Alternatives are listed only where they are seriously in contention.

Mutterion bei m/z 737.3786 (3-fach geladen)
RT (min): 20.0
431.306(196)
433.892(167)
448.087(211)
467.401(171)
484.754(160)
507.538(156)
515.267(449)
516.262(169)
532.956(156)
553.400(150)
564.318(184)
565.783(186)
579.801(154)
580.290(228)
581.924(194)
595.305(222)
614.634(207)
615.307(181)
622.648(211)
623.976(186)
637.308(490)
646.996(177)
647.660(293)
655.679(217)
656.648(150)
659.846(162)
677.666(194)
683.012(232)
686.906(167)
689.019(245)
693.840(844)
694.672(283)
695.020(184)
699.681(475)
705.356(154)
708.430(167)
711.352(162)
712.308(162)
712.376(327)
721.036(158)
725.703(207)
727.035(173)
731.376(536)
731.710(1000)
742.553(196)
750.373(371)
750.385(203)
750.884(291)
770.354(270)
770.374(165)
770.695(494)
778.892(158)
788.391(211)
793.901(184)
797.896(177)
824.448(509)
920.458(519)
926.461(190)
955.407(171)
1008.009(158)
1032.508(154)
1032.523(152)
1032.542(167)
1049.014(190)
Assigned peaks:
824.45,y7
659.85,y11++
920.46,y15++
647.00,y16+++ +V
1049.01,y18++ +GT
699.68,y18+++
515.27,b9++
637.31,b11++ +ED
693.84,b12++ +I
750.39,b13++ +L
793.90,b14++ +S
1032.52,b18++
778.89,y13-H2O++
731.38,precursor-H2O+++
731.71,precursor-NH3+++
750.88,b13++ isotope
Top candidate: IGTVHQQQHEDILSKTFTQ (high, 99%)
Molecular formula: C96H152N28O32 | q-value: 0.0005 | Protein match: 2-oxoadipate dehydrogenase complex component E1 (Dhtkd1, A2ATU0) | Location: 903-921 | Taxon: Mus musculus | Neutral mass: 2209.114 Da | Order not shown by the fragments: G2-T3, H5-Q8, E10-D11, K15-T18

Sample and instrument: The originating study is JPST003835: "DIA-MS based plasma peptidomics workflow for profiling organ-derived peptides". The sample under study is from Mus musculus. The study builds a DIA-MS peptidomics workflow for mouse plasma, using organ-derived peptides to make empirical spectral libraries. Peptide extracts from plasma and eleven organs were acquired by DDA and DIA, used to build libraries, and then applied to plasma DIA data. The peptides were not produced by a protease digestion step. The mass spectrometer was timsTOF HT.